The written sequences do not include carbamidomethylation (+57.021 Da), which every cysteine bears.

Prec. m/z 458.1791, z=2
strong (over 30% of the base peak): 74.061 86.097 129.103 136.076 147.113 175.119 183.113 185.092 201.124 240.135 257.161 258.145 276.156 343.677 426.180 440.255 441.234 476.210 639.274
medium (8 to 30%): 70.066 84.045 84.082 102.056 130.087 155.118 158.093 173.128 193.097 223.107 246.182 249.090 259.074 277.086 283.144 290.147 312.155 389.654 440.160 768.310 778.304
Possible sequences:
1) M(ox)EYGEDR (very strong, 99%)
Precursor error: -0.4 ppm; Explained intensity: 34%; Bonds covered: 5 of 6; Protein's organism: Saccharomyces cerevisiae; Observed mass: 914.344 Da
Fragment matches: y1 = 175.119 | y2 = 290.147 | y4 = 476.210 | y5 = 639.274 | y6 = 768.310 | b2 = 277.086 | y1-NH3 = 158.093 | b2-H2O = 259.074 | a2 = 249.090 | parent-CH4SO++ = 426.180 | immonium E-H2O = 84.045 | immonium E = 102.056 | immonium Y = 136.076

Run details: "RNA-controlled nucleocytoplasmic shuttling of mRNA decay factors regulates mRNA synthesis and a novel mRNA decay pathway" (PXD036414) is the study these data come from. Sample origin: Saccharomyces cerevisiae. Conditions of this sample: treatment: anti-FLAG pull-down (bait Xrn1-FLAG); extract: SDS-PAGE in-gel tryptic digest. For digestion, trypsin was used. The spectra come from Q Exactive, and fragmentation was by HCD.